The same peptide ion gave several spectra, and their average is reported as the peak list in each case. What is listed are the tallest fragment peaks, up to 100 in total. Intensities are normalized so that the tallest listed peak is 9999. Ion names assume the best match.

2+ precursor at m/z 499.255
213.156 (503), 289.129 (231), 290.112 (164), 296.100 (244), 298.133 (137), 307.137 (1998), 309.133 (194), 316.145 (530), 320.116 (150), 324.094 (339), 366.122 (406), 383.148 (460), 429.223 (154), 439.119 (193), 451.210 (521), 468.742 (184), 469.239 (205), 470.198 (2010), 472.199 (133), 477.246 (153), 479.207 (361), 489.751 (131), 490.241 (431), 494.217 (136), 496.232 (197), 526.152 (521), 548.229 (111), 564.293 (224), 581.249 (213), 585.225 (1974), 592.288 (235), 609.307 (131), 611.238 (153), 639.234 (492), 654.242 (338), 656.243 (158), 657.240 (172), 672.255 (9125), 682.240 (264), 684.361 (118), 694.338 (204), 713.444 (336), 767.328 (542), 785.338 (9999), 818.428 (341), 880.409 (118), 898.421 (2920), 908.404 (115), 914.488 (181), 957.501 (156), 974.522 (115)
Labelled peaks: 307.137: y2 | 470.198: y3 | 585.225: y4 | 672.255: y5 | 785.338: y6 | 898.421: y7 | 213.156: b2 | 289.129: y2-H2O | 290.112: y2-NH3 | 654.242: y5-H2O | 767.328: y6-H2O | 880.409: y7-H2O | 490.241: precursor-H2O++ | 296.100: YC[+57.0215]-CO internal | 298.133: ISD-H2O internal | 316.145: ISD internal | 324.094: YC[+57.0215] internal | 366.122: SDY internal | 429.223: LISD internal | 439.119: DYC[+57.0215] internal | 479.207: ISDY internal | 526.152: SDYC[+57.0215] internal
Possible sequences:
  VLISDYC[+57.0215]K, confident, 99%
Modifications: carbamidomethylation on C7 | Elemental formula: C44H72N10O14S | Calculated monoisotopic mass: 996.4950 Da | Organism: Zea mays | Residues the ladder does not order: C7-K8

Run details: The sample derives from Zea mays. Fragmentation method: CID.